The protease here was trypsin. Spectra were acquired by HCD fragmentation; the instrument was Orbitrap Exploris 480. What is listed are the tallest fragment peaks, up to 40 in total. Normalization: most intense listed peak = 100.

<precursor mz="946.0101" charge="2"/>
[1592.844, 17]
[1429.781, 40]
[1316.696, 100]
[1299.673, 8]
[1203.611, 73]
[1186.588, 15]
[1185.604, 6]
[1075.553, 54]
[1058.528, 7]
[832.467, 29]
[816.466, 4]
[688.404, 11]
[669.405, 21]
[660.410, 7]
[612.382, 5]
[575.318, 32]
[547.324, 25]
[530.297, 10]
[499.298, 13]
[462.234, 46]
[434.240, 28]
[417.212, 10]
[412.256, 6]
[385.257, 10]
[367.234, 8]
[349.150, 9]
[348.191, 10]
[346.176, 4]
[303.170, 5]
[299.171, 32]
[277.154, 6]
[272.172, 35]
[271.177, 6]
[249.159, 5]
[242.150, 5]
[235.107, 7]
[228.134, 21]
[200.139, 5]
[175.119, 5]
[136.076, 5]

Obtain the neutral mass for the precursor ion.
It comes to 1890.006 Da, via (m/z − 1.00728) × 2.

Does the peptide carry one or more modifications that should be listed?
No.

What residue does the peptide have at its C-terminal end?
Arginine, symbol R.

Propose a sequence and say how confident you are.
GGIAYILQQDYGLNLPR
Conf.: 99%

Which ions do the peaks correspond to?
y1 (175.119), y2 (272.172), y3 (385.257), y4 (499.298), y5 (612.382), y6 (669.405), y7 (832.467), y9 (1075.553), y10 (1203.611), y11 (1316.696), y12 (1429.781), y13 (1592.844), b3 (228.134), b4 (299.171), b5 (462.234), b6 (575.318), b7 (688.404), b8 (816.466), y9-NH3 (1058.528), y10-H2O (1185.604), y10-NH3 (1186.588), y11-NH3 (1299.673), a3 (200.139), a4 (271.177), a5 (434.240), a6 (547.324), a7 (660.410), int AY (235.107), int LQ (242.150), int YI-CO (249.159), int YI (277.154), int IAY (348.191), imm Y (136.076)

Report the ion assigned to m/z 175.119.
The peak at m/z 175.119 is assigned to y1, which represents the last residue (R), charge 1+.